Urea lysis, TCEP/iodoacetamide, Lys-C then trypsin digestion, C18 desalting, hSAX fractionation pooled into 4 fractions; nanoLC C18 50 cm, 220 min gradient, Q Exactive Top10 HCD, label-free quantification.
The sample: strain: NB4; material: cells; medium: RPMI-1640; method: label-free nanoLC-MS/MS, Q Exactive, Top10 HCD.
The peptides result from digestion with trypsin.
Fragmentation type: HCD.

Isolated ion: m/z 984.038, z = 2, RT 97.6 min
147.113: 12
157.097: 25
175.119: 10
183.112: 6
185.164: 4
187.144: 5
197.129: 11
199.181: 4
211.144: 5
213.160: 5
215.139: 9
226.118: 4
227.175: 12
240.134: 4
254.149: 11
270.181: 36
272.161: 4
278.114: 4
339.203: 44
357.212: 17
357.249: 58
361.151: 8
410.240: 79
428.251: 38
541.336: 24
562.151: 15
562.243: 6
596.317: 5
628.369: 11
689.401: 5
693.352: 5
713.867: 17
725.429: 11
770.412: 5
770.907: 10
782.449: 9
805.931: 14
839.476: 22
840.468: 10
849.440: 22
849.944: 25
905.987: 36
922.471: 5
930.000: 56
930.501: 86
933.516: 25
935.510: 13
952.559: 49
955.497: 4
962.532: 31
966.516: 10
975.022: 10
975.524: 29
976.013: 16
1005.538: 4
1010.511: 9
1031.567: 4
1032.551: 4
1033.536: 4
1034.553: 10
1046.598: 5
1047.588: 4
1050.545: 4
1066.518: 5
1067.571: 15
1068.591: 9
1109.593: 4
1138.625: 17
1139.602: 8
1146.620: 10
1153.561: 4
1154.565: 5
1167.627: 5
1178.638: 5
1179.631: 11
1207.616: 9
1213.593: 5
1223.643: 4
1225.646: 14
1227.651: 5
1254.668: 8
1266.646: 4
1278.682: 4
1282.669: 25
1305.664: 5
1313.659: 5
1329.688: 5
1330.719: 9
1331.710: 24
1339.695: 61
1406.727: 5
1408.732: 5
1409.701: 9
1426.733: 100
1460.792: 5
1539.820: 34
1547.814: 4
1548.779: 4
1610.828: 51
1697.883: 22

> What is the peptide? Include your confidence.
(+43.01)-IISALSGGSADLGGPRDPLK (90%)

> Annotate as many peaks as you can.
y1+ (147.11); b1+ (157.10); internal-PL (211.14); internal-ISA-H2O (254.15); b2+ (270.18); internal-ISA (272.16); b3-H2O+ (339.20); b3+ (357.21); y3+ (357.25); b4-H2O+ (410.24); b4+ (428.25); b5+ (541.34); b6+ (628.37); y15++ (713.87); y6+ (725.43); y16++ (770.41); y7+ (782.45); y17++ (805.93); y8+ (839.48); y18++ (849.44); y18++ M+1 (849.94); y19++ (905.99); y9+ (952.56); parent-H2O++ (975.02); parent-NH3++ (975.52); y10-NH3+ (1050.55); y10+ (1067.57); y11+ (1138.63); y12+ (1225.65); y13+ (1282.67); b15+ (1339.70); y15-H2O+ (1408.73); y15-NH3+ (1409.70); y15+ (1426.73); y16+ (1539.82); b17+ (1610.83); y18+ (1697.88)

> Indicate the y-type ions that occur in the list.
y1, y3, y6, y7, y8, y9, y10, y11, y12, y13, y15, y16, y17, y18 and y19.

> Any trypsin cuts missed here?
Uncut after R16; total 1.

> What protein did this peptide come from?
NBAS subunit of NRZ tethering complex (NBAS, A2RRP1), residues 2044 to 2063.

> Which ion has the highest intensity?
The peak at m/z 1426.733 is the ion y15+, which here means the last 15 residues (SGGSADLGGPRDPLK), charge 1+.